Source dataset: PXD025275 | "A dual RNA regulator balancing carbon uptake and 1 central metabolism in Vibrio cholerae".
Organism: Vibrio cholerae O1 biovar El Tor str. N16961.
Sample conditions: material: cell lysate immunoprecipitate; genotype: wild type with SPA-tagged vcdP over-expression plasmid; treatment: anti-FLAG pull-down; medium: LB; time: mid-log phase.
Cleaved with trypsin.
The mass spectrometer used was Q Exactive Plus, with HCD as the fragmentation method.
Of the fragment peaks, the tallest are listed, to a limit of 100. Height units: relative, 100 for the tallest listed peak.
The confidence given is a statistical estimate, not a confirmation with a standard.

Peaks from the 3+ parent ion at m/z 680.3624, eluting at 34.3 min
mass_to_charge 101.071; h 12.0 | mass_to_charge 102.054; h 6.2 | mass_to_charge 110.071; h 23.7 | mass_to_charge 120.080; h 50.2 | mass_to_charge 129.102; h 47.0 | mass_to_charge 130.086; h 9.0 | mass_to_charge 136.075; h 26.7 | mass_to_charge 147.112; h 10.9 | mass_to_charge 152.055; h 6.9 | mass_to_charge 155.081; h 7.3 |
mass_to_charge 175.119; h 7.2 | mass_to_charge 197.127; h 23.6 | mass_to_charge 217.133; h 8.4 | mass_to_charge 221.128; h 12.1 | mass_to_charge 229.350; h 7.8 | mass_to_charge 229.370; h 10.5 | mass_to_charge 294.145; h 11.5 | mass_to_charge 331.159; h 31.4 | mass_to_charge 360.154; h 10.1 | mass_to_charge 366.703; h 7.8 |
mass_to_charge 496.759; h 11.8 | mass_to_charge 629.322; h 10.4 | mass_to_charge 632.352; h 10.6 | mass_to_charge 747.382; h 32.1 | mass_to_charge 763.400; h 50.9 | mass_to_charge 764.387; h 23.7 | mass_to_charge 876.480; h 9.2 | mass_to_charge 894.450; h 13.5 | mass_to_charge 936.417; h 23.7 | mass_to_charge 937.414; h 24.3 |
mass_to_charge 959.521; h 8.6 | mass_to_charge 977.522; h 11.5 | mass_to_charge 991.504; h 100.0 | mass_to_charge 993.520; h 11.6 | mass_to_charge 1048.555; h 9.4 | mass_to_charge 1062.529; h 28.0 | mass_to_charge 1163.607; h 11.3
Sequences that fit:
1) KLEYTQITAPFDGVISEK 90%
Modifications: none; Formula: C93H147N21O30; Error: +1.5 ppm; Intensity explained: 65%; Cleavages seen: 8 of 17; Source protein: Periplasmic linker protein, putative (VC_1756, Q9KR86); Taxon: Vibrio cholerae
Ions assigned: 101.071 immonium Q | 102.054 immonium E | 120.080 immonium F | 129.102 y1-H2O | 130.086 y1-NH3 | 136.075 immonium Y | 147.112 y1 | 360.154 int. PFD | 629.322 int. PFDGVI | 632.352 y6 | 747.382 y7 | 763.400 b6 | 876.480 b7 | 894.450 y8 | 959.521 b8-H2O | 977.522 b8 | 991.504 y9 | 1048.555 b9 | 1062.529 y10 | 1163.607 y11